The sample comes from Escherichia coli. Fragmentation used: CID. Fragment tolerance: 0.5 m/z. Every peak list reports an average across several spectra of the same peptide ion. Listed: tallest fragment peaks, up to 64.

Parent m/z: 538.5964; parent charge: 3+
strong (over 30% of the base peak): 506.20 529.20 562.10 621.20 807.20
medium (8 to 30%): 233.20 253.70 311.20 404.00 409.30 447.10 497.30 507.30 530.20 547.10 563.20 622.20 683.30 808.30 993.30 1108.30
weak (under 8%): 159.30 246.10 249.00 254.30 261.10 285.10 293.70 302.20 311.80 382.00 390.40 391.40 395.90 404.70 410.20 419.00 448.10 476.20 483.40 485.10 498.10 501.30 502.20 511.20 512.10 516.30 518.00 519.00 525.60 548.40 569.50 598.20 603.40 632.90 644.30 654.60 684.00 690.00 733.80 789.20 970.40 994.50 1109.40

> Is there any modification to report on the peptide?
No.

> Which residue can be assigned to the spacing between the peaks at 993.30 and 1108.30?
The spacing comes out at 115.00. That corresponds to aspartate (D), residue mass 115.03.

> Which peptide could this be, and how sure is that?
FTGLGAPYWDPYAR [0.99]

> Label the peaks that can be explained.
mz,ion
246.10,y2
249.00,b2
253.70,y4++
311.20,y5++
404.00,b8++ or y6++
419.00,b4
476.20,b5
497.30,b9++
506.20,y4
507.30,y4 isotope
529.20,b6-H2O
530.20,b6-H2O isotope
547.10,b6
598.20,y10++
621.20,y5
622.20,y5 isotope
644.30,b7
654.60,y11++
683.30,y12++
733.80,y13++
807.20,y6 or b8
970.40,y7
993.30,b9
1108.30,b10
1109.40,b10 isotope

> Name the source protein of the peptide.
Glycerol kinase (glpK, P0A6F3), residues 349 to 362.

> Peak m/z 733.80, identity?
m/z 733.80 corresponds to y13++, i.e. the last 13 residues (TGLGAPYWDPYAR), charge 2+.